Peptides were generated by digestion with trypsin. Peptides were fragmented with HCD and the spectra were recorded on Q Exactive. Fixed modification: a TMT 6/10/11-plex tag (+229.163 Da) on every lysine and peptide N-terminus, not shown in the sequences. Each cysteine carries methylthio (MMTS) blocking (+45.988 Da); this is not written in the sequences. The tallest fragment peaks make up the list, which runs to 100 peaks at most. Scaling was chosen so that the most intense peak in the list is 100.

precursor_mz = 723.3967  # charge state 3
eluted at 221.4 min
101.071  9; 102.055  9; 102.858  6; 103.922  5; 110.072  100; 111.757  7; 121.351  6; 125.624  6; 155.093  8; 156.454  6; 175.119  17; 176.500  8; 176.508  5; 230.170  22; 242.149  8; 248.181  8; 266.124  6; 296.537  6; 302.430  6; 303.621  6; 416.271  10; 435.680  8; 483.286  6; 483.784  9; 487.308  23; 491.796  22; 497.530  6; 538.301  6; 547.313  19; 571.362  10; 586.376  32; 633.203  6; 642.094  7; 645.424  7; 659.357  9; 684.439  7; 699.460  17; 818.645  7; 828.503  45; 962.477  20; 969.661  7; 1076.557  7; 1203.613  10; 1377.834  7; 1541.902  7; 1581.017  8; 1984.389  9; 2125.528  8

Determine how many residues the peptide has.
Peptide length = 17 residues.

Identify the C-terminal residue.
R, that is, arginine.

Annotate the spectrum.
101.07 -> Q immonium; 102.06 -> E immonium; 110.07 -> H immonium; 175.12 -> y_1; 230.17 -> intact tag; 242.15 -> int(QL); 266.12 -> int(HQ); 416.27 -> b_2; 483.29 -> b_7++; 487.31 -> b_3; 547.31 -> b_8++; 586.38 -> b_4; 699.46 -> b_5; 828.50 -> b_6; 962.48 -> y_8; 1203.61 -> y_10

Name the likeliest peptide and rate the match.
1. SVAVLEHQLTEVEETVR: secure

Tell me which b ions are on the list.
b2, b3, b4, b5, b6, b7 and b8.